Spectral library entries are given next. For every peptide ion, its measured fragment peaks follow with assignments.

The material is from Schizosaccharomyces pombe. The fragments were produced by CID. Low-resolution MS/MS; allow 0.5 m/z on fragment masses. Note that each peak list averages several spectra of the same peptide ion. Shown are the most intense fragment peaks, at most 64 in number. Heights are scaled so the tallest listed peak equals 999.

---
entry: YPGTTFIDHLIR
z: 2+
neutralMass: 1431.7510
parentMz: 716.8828
mzs: [1258.60, 1173.60, 1172.70, 1115.60, 1015.50, 1014.60, 955.50, 954.50, 914.50, 913.50, 896.50, 895.40, 878.40, 877.40, 794.70, 767.50, 766.40, 708.50, 707.80, 706.80, 704.90, 704.00, 702.60, 700.70, 700.10, 698.80, 697.10, 696.20, 695.40, 694.60, 690.50, 689.80, 687.20, 686.10, 685.70, 681.40, 680.60, 677.20, 675.10, 673.50, 672.40, 667.20, 664.30, 663.60, 654.50, 653.40, 649.30, 644.40, 636.00, 635.60, 631.20, 626.60, 617.50, 597.10, 588.30, 586.80, 578.10, 568.70, 559.20, 558.50, 549.60, 539.40, 538.40, 401.20]
intensities: [116, 103, 226, 108, 142, 328, 183, 178, 130, 337, 120, 392, 85, 108, 135, 86, 286, 409, 932, 177, 188, 108, 89, 117, 283, 999, 132, 84, 156, 134, 136, 245, 87, 142, 126, 237, 94, 79, 78, 173, 210, 81, 106, 520, 96, 323, 82, 78, 144, 595, 95, 209, 88, 520, 111, 346, 161, 75, 147, 97, 90, 169, 901, 105]
assignment: ["b11", "y10 13C", "y10", "y9", "y8 13C", "y8", null, null, "y7 13C", "y7", null, "b8", null, "b8-H2O", null, "y6 13C", "y6", null, "p-H2O^2", null, null, null, null, null, null, null, null, null, null, null, null, null, null, null, null, null, null, null, null, null, null, "b6", null, null, "y5 13C", "y5", "b6-H2O", null, null, "y11^2", null, null, null, null, null, "y10^2", null, null, null, "y9^2", null, "y4 13C", "y4", "b4-H2O or y3"]
Confidence in the match: secure, 99%

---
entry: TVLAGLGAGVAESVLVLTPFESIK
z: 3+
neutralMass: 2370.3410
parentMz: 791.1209
mzs: [1550.80, 1437.80, 1338.60, 1225.60, 1207.70, 1146.60, 1113.20, 1104.30, 1086.30, 1077.20, 1039.60, 1033.50, 1020.80, 1013.10, 997.50, 994.30, 985.00, 957.10, 935.60, 934.50, 910.50, 909.30, 901.10, 900.10, 871.80, 845.00, 839.40, 836.00, 827.10, 826.60, 822.40, 821.40, 817.40, 807.90, 782.20, 780.20, 779.20, 777.20, 776.00, 774.30, 773.40, 770.20, 766.70, 764.70, 761.00, 758.20, 755.70, 740.60, 727.00, 726.10, 722.50, 721.50, 720.40, 719.40, 718.50, 710.50, 683.40, 670.00, 665.50, 657.50, 613.30, 604.40, 555.40, 537.40]
intensities: [47, 52, 59, 43, 38, 67, 119, 88, 67, 129, 33, 100, 78, 41, 40, 40, 84, 41, 46, 234, 43, 63, 66, 170, 58, 35, 51, 113, 133, 559, 177, 999, 56, 39, 45, 34, 87, 118, 932, 48, 90, 69, 62, 63, 37, 40, 52, 52, 34, 45, 40, 92, 641, 676, 182, 43, 100, 175, 49, 33, 61, 65, 72, 50]
assignment: ["b17", "b16", "b15", "b14", "b14-H2O", "y10", "b23^2", "b23-H2O^2", "y22^2", "y22-H2O^2", "b12", "y9", null, "b21^2", null, null, "y20-H2O^2", null, "y8 13C", "y8", null, null, null, "y18-H2O^2", null, "y16^2", "b10", "y16-H2O^2", null, "b18^2", "y7 13C", "y7", null, null, null, null, null, null, "b17^2", null, null, null, null, null, null, null, null, null, null, null, null, "y6 13C", "y6", "b16^2", null, null, "b8", "b15^2", null, null, "b14^2", "b14-H2O^2", "b6", "b6-H2O"]
Confidence in the match: secure, 99%

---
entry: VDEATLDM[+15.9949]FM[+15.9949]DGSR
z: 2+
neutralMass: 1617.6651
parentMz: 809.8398
mzs: [1426.30, 1300.40, 1275.40, 1205.50, 1204.40, 1186.30, 1185.40, 1167.40, 1104.40, 1103.40, 1085.60, 1039.50, 1038.60, 1020.30, 991.30, 990.30, 972.30, 926.30, 891.30, 876.40, 875.40, 873.50, 800.90, 797.30, 794.80, 792.40, 791.60, 788.10, 787.20, 783.00, 779.40, 778.40, 777.70, 774.30, 769.60, 768.90, 765.40, 760.50, 759.80, 756.50, 755.60, 750.80, 748.40, 747.60, 744.30, 728.30, 726.60, 708.30, 703.10, 694.60, 693.80, 684.60, 664.20, 638.40, 629.40, 611.40, 602.70, 581.20, 530.50, 498.20, 434.30, 415.10, 319.30, 316.20]
intensities: [63, 87, 93, 109, 365, 69, 115, 75, 109, 429, 65, 59, 59, 53, 292, 999, 93, 90, 61, 65, 288, 66, 335, 134, 95, 270, 657, 84, 107, 140, 56, 182, 240, 240, 61, 231, 63, 75, 103, 122, 96, 53, 92, 52, 102, 229, 68, 53, 104, 66, 153, 75, 57, 60, 202, 170, 60, 163, 54, 71, 181, 56, 134, 62]
assignment: [null, "b11", "y11", "y10 13C", "y10", "b10 13C", "b10", "b10-H2O", "y9 13C", "y9", "y9-H2O", null, "b9", "b9-H2O", "y8 13C", "y8", "y8-H2O", null, "b8", "y7 13C", "y7", "b8-H2O", "p-H2O^2", null, null, null, null, null, null, null, null, null, null, null, null, null, null, "y13^2", null, null, null, null, null, null, "b7", "y6", null, null, "y12^2", null, "y12-H2O^2", null, null, "y11^2", "b6", "b6-H2O", "y10^2", "y5", null, "b5-H2O", "y4", "b4", "y3", "a3"]
Confidence in the match: secure, 99%

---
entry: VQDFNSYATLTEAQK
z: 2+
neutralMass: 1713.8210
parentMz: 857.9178
mzs: [1568.60, 1551.40, 1488.70, 1487.70, 1470.60, 1440.80, 1422.60, 1373.30, 1372.70, 1355.00, 1351.60, 1240.60, 1226.70, 1225.60, 1222.70, 1204.40, 1140.50, 1139.60, 1122.60, 1121.40, 1112.50, 1111.70, 1104.50, 1093.40, 1059.70, 1025.50, 1024.50, 1009.40, 1008.30, 991.40, 925.60, 908.30, 849.20, 848.40, 843.30, 841.00, 840.50, 839.60, 837.20, 836.40, 831.40, 826.70, 822.50, 819.20, 818.60, 808.60, 804.80, 799.40, 794.40, 793.40, 791.40, 790.40, 691.40, 689.40, 674.30, 673.40, 656.30, 587.20, 586.20, 577.00, 576.30, 475.40, 346.20, 343.20]
intensities: [164, 102, 327, 777, 194, 134, 98, 96, 200, 140, 164, 116, 132, 568, 218, 122, 103, 206, 205, 252, 106, 629, 110, 109, 375, 174, 740, 131, 124, 123, 163, 225, 215, 188, 186, 193, 857, 701, 297, 189, 228, 105, 525, 143, 150, 202, 323, 116, 115, 295, 190, 947, 98, 455, 132, 117, 191, 128, 101, 97, 999, 372, 233, 140]
assignment: ["b14", null, "y13 13C", "y13", null, "b13", "b13-H2O", null, "y12", null, "b12-H2O", "b11", "y11 13C", "y11", null, null, "b10 13C", "b10", null, null, "y10 13C", "y10", null, null, null, "y9 13C", "y9", "b9-NH3", null, null, null, "b8-NH3", "p-H2O^2", null, null, null, null, null, null, "b7-H2O", null, null, null, null, null, "y14^2", null, null, null, null, "y7 13C", "y7", "b6", "y6", "b6-NH3", null, null, "b5-NH3", "b5-H2O", null, "y5", "y4", "y3", "b3"]
Confidence in the match: secure, 99%

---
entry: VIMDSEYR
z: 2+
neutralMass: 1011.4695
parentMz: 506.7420
mzs: [913.30, 838.30, 801.00, 800.30, 783.10, 782.50, 730.10, 726.90, 694.10, 692.90, 685.40, 675.60, 675.20, 669.30, 625.20, 597.40, 554.30, 483.40, 482.10, 479.00, 478.40, 477.20, 476.10, 475.10, 474.00, 471.10, 470.30, 468.20, 467.30, 461.90, 459.10, 457.30, 451.90, 449.80, 441.30, 435.40, 424.90, 417.40, 414.30, 405.70, 402.50, 401.60, 400.80, 386.50, 343.60, 338.20, 299.00, 282.00, 259.10, 230.90, 213.00, 201.10, 185.10, 175.10]
intensities: [23, 17, 101, 999, 12, 19, 10, 23, 15, 11, 19, 16, 34, 185, 15, 22, 74, 34, 37, 21, 23, 15, 32, 20, 22, 51, 38, 10, 30, 20, 30, 31, 14, 20, 11, 12, 26, 18, 11, 30, 12, 13, 59, 11, 28, 49, 35, 13, 14, 10, 189, 11, 92, 27]
assignment: ["y7", null, null, "y6", null, null, null, null, null, null, null, null, "b6", "y5", null, null, "y4", null, null, null, null, null, null, null, null, null, null, "y3 13C", "y3", null, "b4", "y7^2", null, null, null, null, null, null, null, null, null, null, "y6^2", null, null, "y2", null, null, null, null, "b2", null, "a2", "y1"]
Confidence in the match: secure, 99%